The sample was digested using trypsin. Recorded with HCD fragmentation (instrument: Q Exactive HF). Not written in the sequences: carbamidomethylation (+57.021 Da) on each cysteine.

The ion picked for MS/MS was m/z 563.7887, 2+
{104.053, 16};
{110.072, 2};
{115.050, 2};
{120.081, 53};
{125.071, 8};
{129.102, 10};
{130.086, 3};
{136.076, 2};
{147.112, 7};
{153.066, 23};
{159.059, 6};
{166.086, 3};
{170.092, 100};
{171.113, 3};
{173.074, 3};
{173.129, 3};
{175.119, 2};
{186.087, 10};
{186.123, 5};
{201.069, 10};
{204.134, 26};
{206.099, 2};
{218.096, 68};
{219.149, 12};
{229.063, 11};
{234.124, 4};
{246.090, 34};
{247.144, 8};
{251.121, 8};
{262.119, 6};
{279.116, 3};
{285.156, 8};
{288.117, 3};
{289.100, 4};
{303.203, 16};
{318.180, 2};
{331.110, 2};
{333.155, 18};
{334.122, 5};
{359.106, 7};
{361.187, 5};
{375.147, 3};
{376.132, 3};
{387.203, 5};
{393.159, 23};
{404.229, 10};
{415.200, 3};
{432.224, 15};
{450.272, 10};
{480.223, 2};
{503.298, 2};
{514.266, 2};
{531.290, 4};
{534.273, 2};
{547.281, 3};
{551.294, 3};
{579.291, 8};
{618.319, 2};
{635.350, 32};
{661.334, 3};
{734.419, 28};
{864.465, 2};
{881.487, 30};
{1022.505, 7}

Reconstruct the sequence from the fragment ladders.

Since the precursor at m/z 563.7887 has charge 2+, its neutral mass is 1125.563 Da.

We read the y series from the C-terminus, starting from water plus a proton (19.018):
y1 147.112: +128.094 = K
y2 204.134: +57.022 = G
y3 303.203: +99.069 = V
y4 450.272: +147.069 = F
y6 635.350: +185.078 = a gap that may be A + N, or G + Q (this step gives no order)
y7 734.419: +99.069 = V
y8 881.487: +147.068 = F
The gap from the last y ion to the whole peptide (MH+) is 245.08, which corresponds to a gap that may be M + N (this step gives no order)

b series (read from the N-terminus; start 1.007, a proton):
b2 246.090: +245.083 = a gap that may be M + N (this step gives no order)
b3 393.159: +147.069 = F

Reading, N- to C-terminus: [245.083]FV[185.078]FVGK (unresolved stretches are given as masses).

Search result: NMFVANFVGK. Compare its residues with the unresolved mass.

245.083 Da is NM, whose residues add up to 245.083.
185.078 Da is AN, whose residues add up to 185.080.
The whole peptide comes to 1125.564 Da, against 1125.563 measured.

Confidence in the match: 99%
Fragment matches: 218.096 is a2+ | 120.081 is imm. F | 246.090 is b2+ | 635.350 is y6+ | 881.487 is y8+ | 734.419 is y7+ | 204.134 is y2+ | 393.159 is b3+ | 333.155 is int. ANF | 104.053 is imm. M | 303.203 is y3+ | 432.224 is int. FVAN | 219.149 is int. FV-CO | 229.063 is b2-NH3+ | 186.087 is int. AN | 450.272 is y4+ | 129.102 is y1-H2O+ | 247.144 is int. FV | 285.156 is int. VAN | 251.121 is int. MF-CO | 147.112 is y1+ | 262.119 is int. NF | 361.187 is int. NFV | 186.123 is y2-H2O+ | 234.124 is int. NF-CO | 130.086 is y1-NH3+ | 376.132 is b3-NH3+ | 171.113 is int. VA | 279.116 is int. MF | 375.147 is b3-H2O+ | 547.281 is y5-NH3+ | 318.180 is y6++ | 864.465 is y8-NH3+ | 618.319 is y6-NH3+